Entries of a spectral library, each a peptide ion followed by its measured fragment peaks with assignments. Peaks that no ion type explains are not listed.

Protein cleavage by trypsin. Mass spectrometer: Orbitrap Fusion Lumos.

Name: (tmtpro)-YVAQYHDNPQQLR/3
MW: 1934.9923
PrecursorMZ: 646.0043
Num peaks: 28
110.071 63 immonium H
136.075 34 immonium Y
175.119 36 y1+
253.093 16 internal HD
305.215 11 tag ion
354.178 10 internal PQQ
367.137 11 internal HDN
416.157 10 internal YHD
416.262 13 y3+
440.284 12 a1+
468.277 55 b1+
504.253 29 y8++
567.345 75 b2+
591.296 27 b7++
638.383 80 b3+
641.371 92 y5+
648.318 18 b8++
648.818 18 b8++ M+1
738.449 15 a4+
755.413 100 y6+
766.441 90 b4+
870.440 97 y7+
901.513 13 a5+
929.505 35 b5+
1007.498 46 y8+
1170.565 26 y9+
1171.568 27 y9+ M+1
1369.664 14 y11+
Confidence: confident, 99%

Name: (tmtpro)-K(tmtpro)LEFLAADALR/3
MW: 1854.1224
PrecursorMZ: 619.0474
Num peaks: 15
175.119 38 y1+
305.214 18 tag ion
359.239 100 y3+
369.260 14 b1++
490.325 25 b3++
545.302 7 y5+
563.858 28 b4++
616.340 16 y6+
655.918 26 b6++
729.423 11 y7+
748.950 64 b8++
784.470 17 b9++
876.491 26 y8+
1005.530 18 y9+
1118.619 28 y10+
Confidence: confident, 99%

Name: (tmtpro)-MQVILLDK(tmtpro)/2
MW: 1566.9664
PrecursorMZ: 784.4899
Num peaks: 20
305.214 44 tag ion
408.259 24 a1+
436.254 66 b1+
451.319 100 y1+
536.317 16 a2+
564.313 87 b2+
566.347 50 y2+
635.386 21 a3+
663.381 95 b3+
679.431 47 y3+
748.470 10 a4+
775.979 12 parent-NH3++
776.466 93 b4+
792.514 45 y4+
889.549 47 b5+
905.597 26 y5+
1002.630 14 b6+
1004.660 10 y6+
1117.663 15 b7+
1132.724 9 y7+
Confidence: confident, 99%

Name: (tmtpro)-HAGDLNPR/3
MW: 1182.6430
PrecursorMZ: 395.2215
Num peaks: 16
110.071 42 immonium H
221.640 100 b1++
255.145 93 y2-NH3+
257.159 15 b2++
272.171 53 y2+
285.669 19 b3++
305.214 44 tag ion
343.183 53 b4++
369.188 19 y3-NH3+
386.213 26 y3+
414.277 37 a1+
442.273 83 b1+
499.298 82 y4+
614.325 29 y5+
671.346 81 y6+
742.383 66 y7+
Confidence: confident, 99%